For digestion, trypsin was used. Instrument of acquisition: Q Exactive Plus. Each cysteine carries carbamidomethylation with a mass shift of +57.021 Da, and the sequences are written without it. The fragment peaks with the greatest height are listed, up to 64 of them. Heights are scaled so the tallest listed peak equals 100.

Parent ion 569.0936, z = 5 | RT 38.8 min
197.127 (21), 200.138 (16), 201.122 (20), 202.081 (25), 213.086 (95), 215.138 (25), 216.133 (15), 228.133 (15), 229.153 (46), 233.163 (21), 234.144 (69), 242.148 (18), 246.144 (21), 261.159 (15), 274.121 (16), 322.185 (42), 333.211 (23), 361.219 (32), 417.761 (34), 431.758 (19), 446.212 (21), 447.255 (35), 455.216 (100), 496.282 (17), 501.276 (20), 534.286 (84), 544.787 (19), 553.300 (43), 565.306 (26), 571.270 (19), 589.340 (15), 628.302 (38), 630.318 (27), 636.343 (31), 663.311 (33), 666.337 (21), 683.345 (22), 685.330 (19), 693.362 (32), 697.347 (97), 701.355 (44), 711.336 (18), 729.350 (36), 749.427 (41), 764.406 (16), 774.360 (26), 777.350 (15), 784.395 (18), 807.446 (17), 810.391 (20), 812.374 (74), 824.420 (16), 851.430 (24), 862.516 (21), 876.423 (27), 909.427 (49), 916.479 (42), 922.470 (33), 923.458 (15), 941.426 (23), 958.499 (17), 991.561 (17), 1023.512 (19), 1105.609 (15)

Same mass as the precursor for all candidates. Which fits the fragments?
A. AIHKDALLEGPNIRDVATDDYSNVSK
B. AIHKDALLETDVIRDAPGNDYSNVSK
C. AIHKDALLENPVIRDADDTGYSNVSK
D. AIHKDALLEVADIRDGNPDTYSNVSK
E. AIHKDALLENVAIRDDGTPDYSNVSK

The answer is E. The b and y ion matches total 14 for A, 15 for B, 15 for C, 15 for D and 17 for E.

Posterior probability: 0.99
Labelled peaks: 455.216: y8++, 697.347: y6+, 213.086: int PD, 534.286: y5+, 812.374: y7+, 234.144: y2+, 909.427: y8+, 553.300: b10++, 322.185: b3+, 916.479: b17++, 749.427: b7+, 447.255: y4+, 636.343: b6+, 565.306: b5+, 202.081: int SN, 333.211: y3+, 862.516: b8+, 446.212: y8-H2O++, 544.787: b10-NH3++, 431.758: b8++, 958.499: b18-NH3++, 496.282: b9++, 216.133: y2-H2O+